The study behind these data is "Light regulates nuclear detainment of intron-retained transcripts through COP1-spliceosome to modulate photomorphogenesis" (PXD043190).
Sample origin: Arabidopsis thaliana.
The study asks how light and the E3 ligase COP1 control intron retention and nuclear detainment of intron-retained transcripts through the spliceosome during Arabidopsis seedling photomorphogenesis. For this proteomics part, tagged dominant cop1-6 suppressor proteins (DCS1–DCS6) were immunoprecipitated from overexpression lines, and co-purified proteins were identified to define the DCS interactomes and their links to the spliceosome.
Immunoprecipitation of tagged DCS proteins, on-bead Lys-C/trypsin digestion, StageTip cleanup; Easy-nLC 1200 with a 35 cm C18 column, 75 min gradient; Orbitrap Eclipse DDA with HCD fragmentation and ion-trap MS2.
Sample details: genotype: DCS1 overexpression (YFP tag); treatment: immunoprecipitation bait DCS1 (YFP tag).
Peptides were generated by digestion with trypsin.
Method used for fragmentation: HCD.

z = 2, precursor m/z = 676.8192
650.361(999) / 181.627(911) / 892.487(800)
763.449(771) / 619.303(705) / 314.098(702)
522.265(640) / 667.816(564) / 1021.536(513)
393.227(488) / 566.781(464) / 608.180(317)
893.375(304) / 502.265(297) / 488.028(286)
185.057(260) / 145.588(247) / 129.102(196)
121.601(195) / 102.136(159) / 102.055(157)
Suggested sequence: DSEEELKEAFR [99%]
Molecular formula: C57H89N15O23 | Theoretical neutral mass: 1351.6256 Da | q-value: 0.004 | Cleavage: one end was not made by the enzyme | Order not fixed by the main ion series: S2-E3, A9-R11
Peak labels: {"102.055": "imm(E)", "185.057": "b2-H2O", "314.098": "b3-H2O", "393.227": "y3", "502.265": "y8-H2O^2", "522.265": "y4", "566.781": "y9-H2O^2", "619.303": "y10^2", "650.361": "y5", "667.816": "precursor-H2O^2", "763.449": "y6", "892.487": "y7", "1021.536": "y8"}